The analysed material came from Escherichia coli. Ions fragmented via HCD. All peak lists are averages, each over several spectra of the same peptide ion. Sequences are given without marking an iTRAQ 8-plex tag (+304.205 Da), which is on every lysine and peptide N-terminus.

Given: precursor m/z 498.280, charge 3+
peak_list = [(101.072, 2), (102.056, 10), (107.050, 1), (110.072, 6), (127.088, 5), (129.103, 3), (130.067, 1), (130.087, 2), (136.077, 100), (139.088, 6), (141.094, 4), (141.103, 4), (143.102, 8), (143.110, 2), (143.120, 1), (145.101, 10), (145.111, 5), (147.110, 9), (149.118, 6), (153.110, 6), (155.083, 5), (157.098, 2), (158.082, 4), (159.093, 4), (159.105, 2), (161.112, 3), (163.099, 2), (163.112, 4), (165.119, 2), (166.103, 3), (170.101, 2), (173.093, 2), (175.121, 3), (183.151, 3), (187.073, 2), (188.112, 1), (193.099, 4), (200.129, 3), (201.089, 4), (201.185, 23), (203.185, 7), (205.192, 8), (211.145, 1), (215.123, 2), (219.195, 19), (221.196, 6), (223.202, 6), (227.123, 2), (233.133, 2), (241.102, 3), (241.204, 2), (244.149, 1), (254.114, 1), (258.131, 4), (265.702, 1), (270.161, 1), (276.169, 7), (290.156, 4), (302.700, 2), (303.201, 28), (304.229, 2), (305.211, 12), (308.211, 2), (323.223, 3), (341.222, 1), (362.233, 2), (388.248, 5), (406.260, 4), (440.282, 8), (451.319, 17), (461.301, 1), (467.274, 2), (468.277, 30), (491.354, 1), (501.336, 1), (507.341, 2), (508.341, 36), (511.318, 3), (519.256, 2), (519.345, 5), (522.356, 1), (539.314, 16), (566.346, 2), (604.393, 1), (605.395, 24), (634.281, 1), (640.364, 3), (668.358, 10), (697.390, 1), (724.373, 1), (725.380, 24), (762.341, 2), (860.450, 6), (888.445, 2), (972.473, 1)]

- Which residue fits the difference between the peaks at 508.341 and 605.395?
  Taking the difference yields 97.054, in agreement with proline (P), residue mass 97.053.

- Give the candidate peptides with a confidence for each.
  * YAEGYPGK (confident)

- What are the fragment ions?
  immonium E 102.056, int PG-CO 127.088, immonium Y 136.077, int PG 155.083, int AE-CO 173.093, int EG 187.073, int AE 201.089, y3^2+ 303.201, intact tag 305.211, a1 440.282, y1 451.319, b1 468.277, y2 508.341, a2 511.318, b2 539.314, y3 605.395, a3 640.364, b3 668.358, a4 697.390, b4 725.380, a5 860.450, b5 888.445

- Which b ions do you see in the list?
  b1, b2, b3, b4 and b5.

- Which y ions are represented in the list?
  y1, y2 and y3.